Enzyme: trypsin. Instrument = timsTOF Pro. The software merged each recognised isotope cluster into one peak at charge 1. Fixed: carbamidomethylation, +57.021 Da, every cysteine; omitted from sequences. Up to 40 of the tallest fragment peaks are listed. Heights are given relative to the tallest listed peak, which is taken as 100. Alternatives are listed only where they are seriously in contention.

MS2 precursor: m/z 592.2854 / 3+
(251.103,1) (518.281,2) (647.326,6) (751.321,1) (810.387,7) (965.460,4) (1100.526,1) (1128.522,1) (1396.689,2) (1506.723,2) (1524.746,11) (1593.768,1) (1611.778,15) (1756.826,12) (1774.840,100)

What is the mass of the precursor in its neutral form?
1773.834 Da, i.e. (m/z − 1.00728) × 3.

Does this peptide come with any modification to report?
Yes, this peptide has hydroxyisobutyrylation on K7.

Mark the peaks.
{"b2": 251.103, "y4": 518.281, "y5": 647.326, "b6": 751.321, "y6": 810.387, "b7": 965.460, "a8": 1100.526, "b8": 1128.522, "y10": 1396.689, "y11-H2O": 1506.723, "y11": 1524.746, "y12-H2O": 1593.768, "y12": 1611.778, "p": 1774.840}

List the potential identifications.
YSQKEDK(+86.04)YEEEIK
Reliability: 85%
Other possibilities: none

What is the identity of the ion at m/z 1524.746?
Assignment for m/z 1524.746: y11, i.e. the last 11 residues (QKEDKYEEEIK), charge 1+.

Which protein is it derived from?
Tropomyosin alpha-3 chain (Tpm3, P21107), residues 215 to 227; number of other genes with the same peptide: 2.

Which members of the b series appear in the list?
b2, b6, b7 and b8.

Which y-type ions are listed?
y4, y5, y6, y10, y11 and y12.